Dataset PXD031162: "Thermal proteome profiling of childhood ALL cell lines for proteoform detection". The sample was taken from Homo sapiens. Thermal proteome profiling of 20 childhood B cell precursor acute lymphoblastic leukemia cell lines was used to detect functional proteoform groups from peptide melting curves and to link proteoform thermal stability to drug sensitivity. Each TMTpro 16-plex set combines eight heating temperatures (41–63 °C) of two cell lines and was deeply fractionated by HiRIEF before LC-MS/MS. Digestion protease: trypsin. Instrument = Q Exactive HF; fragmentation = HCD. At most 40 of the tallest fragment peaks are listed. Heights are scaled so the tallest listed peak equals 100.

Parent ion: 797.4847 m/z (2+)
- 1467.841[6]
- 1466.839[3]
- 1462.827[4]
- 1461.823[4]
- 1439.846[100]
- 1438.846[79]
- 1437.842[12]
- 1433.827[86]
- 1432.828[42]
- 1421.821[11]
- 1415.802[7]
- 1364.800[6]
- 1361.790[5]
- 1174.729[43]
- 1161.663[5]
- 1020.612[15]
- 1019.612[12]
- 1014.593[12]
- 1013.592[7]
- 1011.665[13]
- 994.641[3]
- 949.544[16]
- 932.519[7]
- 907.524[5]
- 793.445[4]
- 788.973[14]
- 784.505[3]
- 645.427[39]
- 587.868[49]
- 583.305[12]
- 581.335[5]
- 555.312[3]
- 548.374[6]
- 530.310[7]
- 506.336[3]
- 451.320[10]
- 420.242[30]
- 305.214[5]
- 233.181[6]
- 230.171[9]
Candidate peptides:
1. [TMTpro]-DYPLRPPK[TMTpro]	99%
PTMs: a TMTpro tag on the N-terminus and a TMTpro tag on K8
Formula: C62[13C]14H122N14[15N]4O18
Error: +0.8 ppm
Intensity explained: 38%
Fragment ions: y7++ = 587.868 | y7+ = 1174.729 | y3+ = 645.427 | b1+ = 420.242 | b5+ = 949.544 | parent-NH3++ = 788.973 | y6+ = 1011.665 | b2+ = 583.305 | y1+ = 451.320 | internal YPLR = 530.310 | b5-NH3+ = 932.519 | y2+ = 548.374 | intact tag = 305.214 | b4+ = 793.445 | y6-NH3+ = 994.641 | a2+ = 555.312 | y6++ = 506.336 | y4-NH3+ = 784.505